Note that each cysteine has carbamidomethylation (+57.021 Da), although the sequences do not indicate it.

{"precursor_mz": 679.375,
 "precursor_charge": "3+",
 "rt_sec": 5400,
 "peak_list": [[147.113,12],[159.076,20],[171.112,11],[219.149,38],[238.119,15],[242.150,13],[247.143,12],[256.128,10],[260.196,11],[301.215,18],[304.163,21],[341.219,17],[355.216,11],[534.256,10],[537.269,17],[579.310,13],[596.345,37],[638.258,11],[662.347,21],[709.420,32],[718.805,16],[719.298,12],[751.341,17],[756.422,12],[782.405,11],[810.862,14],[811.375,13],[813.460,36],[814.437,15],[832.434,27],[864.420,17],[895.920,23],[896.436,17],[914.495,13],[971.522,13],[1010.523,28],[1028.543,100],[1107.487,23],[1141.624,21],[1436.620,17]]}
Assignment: DAPASILNLLGGTGGYYIIK - fairly high, 90%
Monoisotopic mass: 2035.0990 Da | Intensity explained: 40% | Cleavages seen: 9 of 19 | Neutral mass: 2035.103 Da | Order not fixed by the main ion series: D1-N8, G15-I18
Matched peaks: 147.113 y1, 260.196 y2, 756.422 y6, 813.460 y7, 914.495 y8, 971.522 y9, 1028.543 y10, 1141.624 y11, 782.405 b8, 1010.523 y10-H2O, 537.269 b6-H2O, 159.076 a2, 256.128 a3, 341.219 ILN internal

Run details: Sample species: Segatella baroniae B14. Sample details: strain: B14; material: cells; medium: M2-B. Enzyme: trypsin. Instrument: Q Exactive HF, HCD.